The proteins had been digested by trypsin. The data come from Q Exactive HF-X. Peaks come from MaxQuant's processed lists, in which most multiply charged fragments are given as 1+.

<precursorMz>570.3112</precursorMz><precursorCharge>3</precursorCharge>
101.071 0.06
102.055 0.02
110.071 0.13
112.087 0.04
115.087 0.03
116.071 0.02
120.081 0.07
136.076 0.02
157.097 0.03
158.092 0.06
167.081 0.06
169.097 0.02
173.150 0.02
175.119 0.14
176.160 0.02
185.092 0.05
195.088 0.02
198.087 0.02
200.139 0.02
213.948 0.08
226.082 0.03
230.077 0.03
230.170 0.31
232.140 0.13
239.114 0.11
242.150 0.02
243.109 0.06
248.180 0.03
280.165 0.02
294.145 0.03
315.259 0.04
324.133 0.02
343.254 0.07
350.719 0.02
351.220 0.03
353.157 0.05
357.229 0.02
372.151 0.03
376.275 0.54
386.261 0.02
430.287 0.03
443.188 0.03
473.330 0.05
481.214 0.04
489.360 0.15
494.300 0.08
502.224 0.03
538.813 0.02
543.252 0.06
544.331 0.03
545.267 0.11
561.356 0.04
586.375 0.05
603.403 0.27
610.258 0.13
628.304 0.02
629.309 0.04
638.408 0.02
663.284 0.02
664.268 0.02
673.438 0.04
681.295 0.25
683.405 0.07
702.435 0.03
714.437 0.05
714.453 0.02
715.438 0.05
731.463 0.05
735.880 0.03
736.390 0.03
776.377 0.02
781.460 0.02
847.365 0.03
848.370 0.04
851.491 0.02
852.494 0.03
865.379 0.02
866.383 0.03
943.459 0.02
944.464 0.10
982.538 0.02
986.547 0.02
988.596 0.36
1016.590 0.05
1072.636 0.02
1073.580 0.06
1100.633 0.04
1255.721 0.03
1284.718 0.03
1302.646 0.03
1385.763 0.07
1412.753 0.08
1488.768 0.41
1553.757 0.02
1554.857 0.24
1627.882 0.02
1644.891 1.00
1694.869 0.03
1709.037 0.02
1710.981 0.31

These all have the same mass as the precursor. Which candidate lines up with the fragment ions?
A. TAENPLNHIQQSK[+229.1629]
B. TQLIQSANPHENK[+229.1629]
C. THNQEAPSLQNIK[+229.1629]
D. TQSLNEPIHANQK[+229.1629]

C, i.e. THNQEAPSLQNIK[+229.1629]. Matched b and y ion counts: 1 for A, 1 for B, 10 for C and 1 for D.

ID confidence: confident
Assignments: y1 (376.275), intact tag (230.170), y3 (603.403), b6 (681.295), y2 (489.360), b5 (610.258), immonium H (110.071), b2 (239.114), immonium Q (101.071), y4 (731.463), y4-17 (714.437), b3 (353.157), y3-17 (586.375), b4 (481.214), internal-NQE (372.151), b8-18 (847.365), internal-NQEA (443.188), immonium E (102.055), b6-18 (663.284), b6-17 (664.268), b8 (865.379)